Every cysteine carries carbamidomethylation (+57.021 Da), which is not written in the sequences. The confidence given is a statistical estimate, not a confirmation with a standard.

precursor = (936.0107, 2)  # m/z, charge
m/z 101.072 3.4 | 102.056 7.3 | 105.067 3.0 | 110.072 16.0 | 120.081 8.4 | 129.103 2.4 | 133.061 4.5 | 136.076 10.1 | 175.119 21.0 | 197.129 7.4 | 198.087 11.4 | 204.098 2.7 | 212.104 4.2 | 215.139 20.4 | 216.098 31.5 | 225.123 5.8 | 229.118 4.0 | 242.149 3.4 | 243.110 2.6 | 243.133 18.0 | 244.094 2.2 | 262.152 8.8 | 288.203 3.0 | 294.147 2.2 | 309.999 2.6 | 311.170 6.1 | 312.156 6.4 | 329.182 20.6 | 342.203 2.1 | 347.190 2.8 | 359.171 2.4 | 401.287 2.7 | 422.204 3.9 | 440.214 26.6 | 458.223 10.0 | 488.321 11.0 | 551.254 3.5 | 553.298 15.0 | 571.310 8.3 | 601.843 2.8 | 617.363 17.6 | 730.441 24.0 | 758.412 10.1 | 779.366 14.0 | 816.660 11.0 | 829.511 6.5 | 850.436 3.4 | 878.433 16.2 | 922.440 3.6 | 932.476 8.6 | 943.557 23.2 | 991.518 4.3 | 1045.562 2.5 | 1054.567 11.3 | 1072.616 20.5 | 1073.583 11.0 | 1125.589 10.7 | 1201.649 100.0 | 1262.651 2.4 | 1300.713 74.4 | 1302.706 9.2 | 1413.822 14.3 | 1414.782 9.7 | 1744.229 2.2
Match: ELSQLVEENVLESLIR
Confidence in the match: 99%
Mods: none
Molecular formula: C81H139N21O29
Theoretical neutral mass: 1870.0048 Da
Mass error: +1.1 ppm
Share of listed intensity explained: 70%
Cleavages seen: 13 of 15
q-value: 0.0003
Protein: Uncharacterized protein (Tb10.70.5980, Q38C56)
Observed mass: 1870.007 Da
Residues whose order the peaks leave open: E1-L2, S3-Q4
Labelled peaks: 175.119 -> y1+; 288.203 -> y2+; 401.287 -> y3+; 488.321 -> y4+; 617.363 -> y5+; 730.441 -> y6+; 829.511 -> y7+; 943.557 -> y8+; 1072.616 -> y9+; 1201.649 -> y10+; 1300.713 -> y11+; 1413.822 -> y12+; 243.133 -> b2+; 458.223 -> b4+; 571.310 -> b5+; 225.123 -> b2-H2O+; 312.156 -> b3-H2O+; 440.214 -> b4-H2O+; 553.298 -> b5-H2O+; 102.056 -> a1+; 215.139 -> a2+; 198.087 -> int(SQ-H2O); 216.098 -> int(SQ); 229.118 -> int(VE); 242.149 -> int(QL); 244.094 -> int(EN); 311.170 -> int(LSQ-H2O); 329.182 -> int(LSQ); 342.203 -> int(LVE); 101.072 -> immonium Q

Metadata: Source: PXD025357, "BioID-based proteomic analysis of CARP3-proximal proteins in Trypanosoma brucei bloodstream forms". This sample is of Trypanosoma brucei origin. BioID streptavidin enrichment; short SDS-PAGE single band, reduction, alkylation, in-gel trypsin digest; nanoLC C18 108 min gradient on Q Exactive, positive mode, top-12 data-dependent HCD. The sample: material: cells; time: bloodstream form. Digestion was done with trypsin. Spectrometer: Q Exactive. The software merged each recognised isotope cluster into one peak at charge 1.